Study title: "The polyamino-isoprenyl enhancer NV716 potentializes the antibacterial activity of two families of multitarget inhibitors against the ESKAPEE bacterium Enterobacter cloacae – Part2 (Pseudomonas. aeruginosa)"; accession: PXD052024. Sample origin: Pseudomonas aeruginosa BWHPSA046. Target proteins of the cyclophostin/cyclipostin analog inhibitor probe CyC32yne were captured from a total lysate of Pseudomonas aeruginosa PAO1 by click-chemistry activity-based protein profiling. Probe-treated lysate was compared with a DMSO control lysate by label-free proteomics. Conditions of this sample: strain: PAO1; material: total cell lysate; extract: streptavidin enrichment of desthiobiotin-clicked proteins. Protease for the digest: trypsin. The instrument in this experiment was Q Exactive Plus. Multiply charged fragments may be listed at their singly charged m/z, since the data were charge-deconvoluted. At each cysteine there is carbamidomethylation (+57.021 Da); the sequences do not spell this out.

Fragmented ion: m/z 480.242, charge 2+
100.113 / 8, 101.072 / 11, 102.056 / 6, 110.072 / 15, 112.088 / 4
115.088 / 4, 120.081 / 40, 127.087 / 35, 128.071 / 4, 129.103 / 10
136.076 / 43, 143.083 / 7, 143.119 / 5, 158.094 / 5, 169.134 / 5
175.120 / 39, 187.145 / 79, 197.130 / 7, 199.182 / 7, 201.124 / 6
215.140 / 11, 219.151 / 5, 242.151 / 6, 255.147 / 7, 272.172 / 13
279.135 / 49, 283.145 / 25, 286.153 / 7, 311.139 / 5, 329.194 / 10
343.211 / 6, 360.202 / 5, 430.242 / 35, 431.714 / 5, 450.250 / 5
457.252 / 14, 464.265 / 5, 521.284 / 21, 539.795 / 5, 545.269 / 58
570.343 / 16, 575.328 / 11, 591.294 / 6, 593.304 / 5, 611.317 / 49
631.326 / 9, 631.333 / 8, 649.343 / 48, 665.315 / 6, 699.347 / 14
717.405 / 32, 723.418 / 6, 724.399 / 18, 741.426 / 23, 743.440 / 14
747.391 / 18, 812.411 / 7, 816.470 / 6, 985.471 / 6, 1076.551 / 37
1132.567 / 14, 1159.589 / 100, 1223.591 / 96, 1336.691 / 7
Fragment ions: y(5) (649.34); Imm-Y (136.08); Imm-F (120.08); y(1) (175.12); a(2) (283.15); y(4) (521.28); Imm-Q (101.07); y(6) (812.41); y(2)-NH3 (286.15); y(3) (450.25); y(1)-NH3 (158.09); b(2) (311.14); Imm-R-NH3 (112.09)
Candidate: FYQAFQR (confidence 99%)
Intensity explained: 22%; Backbone bonds with an ion: 5 of 6; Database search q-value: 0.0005; Stretches of unproven order: F5-Q6